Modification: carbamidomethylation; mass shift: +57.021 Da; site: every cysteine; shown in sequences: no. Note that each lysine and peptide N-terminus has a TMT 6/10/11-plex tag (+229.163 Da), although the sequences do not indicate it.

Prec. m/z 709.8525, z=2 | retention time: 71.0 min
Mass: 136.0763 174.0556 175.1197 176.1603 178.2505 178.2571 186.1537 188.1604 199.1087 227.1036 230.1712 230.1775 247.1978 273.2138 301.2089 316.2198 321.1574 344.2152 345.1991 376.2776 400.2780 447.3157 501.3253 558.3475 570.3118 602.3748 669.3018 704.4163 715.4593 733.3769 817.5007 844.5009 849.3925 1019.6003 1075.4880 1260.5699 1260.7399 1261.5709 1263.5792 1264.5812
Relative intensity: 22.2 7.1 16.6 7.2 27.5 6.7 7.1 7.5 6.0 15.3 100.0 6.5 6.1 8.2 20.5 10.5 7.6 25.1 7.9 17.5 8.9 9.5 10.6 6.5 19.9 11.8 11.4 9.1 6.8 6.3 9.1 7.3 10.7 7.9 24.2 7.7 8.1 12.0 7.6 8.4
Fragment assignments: 175.12 is y1+ | 849.39 is y6+ | 1075.49 is y8+ | 344.22 is b1+ | 570.31 is b3+ | 733.38 is b4+ | 321.16 is y2-NH3+ | 669.30 is y5-NH3+ | 316.22 is a1+ | 136.08 is Y immonium | 230.17 is intact tag
Putative peptide: NPEYW[Trp->Kynurenin]SAYR
Probability correct: 0.85
Not ruled out: something unlisted, probability 0.15
Calculated monoisotopic mass: 1417.6829 Da | Error: +5.3 ppm | Share of listed intensity explained: 47% | Cleavages seen: 4 of 8 | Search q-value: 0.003 | Observed mass: 1417.690 Da | Stretches of unproven order: P2-E3, W5-Y8

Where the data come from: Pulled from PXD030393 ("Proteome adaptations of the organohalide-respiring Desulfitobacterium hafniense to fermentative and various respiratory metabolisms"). Source species: Desulfitobacterium hafniense DCB-2. The sample: strain: DCB-2; material: cells; extract: OFF-Gel peptide fraction; fraction: 07. Digestion enzyme: trypsin. Run on Orbitrap Fusion Lumos, fragmented with HCD.